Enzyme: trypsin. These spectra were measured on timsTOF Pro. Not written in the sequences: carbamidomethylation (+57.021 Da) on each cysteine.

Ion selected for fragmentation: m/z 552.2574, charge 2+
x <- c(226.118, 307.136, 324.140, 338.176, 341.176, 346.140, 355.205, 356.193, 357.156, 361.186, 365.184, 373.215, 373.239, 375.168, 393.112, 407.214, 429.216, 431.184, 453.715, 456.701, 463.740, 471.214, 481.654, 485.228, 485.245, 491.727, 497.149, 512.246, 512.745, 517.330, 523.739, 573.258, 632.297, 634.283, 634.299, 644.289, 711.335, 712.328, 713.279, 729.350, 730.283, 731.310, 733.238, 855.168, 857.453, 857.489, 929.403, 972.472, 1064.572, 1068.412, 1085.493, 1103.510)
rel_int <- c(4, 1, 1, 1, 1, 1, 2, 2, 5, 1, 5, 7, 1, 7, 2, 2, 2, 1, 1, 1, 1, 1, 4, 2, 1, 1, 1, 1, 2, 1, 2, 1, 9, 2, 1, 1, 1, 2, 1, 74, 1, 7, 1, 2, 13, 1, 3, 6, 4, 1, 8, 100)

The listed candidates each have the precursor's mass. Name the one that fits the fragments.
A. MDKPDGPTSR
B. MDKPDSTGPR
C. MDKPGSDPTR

Answer: C (MDKPGSDPTR). Matched fragment ions of the b and y series: 7 for A, 7 for B and 9 for C.

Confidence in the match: 99%
Peaks accounted for: 355.205 [y3-H2O] | 356.193 [y3-NH3] | 357.156 [b3-H2O] | 365.184 [y7 2+] | 373.215 [y3] | 375.168 [b3] | 471.214 [y4-NH3] | 632.297 [y6] | 711.335 [y7-H2O] | 712.328 [y7-NH3] | 713.279 [b7-H2O] | 729.350 [y7] | 731.310 [b7] | 857.453 [y8] | 929.403 [b9] | 972.472 [y9] | 1103.510 [precursor]